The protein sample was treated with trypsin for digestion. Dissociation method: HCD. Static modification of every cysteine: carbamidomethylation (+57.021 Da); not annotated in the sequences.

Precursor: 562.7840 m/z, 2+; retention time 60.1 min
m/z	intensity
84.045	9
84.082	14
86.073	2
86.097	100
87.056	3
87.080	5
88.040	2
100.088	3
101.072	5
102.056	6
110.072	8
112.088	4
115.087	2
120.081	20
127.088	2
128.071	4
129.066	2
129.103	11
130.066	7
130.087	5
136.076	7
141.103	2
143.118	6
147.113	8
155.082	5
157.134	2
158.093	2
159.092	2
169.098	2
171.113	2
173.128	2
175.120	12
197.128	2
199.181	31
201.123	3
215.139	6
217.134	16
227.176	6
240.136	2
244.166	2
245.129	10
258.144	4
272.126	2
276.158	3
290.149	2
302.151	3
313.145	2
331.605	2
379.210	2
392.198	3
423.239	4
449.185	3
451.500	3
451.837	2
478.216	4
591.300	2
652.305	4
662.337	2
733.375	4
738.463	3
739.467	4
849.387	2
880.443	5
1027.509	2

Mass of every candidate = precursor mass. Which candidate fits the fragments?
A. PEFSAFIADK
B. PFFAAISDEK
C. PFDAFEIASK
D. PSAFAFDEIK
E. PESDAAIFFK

(B)
Matched b and y ions per candidate: 2 for A, 10 for B, 4 for C, 2 for D and 2 for E.

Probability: 99%
Annotation:
* 84.05 = imm E-H2O
* 84.08 = imm K-NH3
* 86.10 = imm L/I
* 88.04 = imm D
* 102.06 = imm E
* 120.08 = imm F
* 129.10 = y1-H2O+
* 130.09 = y1-NH3+
* 147.11 = y1+
* 173.13 = int IS-CO
* 201.12 = int IS
* 217.13 = a2+
* 245.13 = b2+
* 258.14 = y2-H2O+
* 276.16 = y2+
* 290.15 = int FAA
* 392.20 = b3+
* 478.22 = y4+
* 591.30 = y5+
* 662.34 = y6+
* 733.38 = y7+
* 880.44 = y8+
* 1027.51 = y9+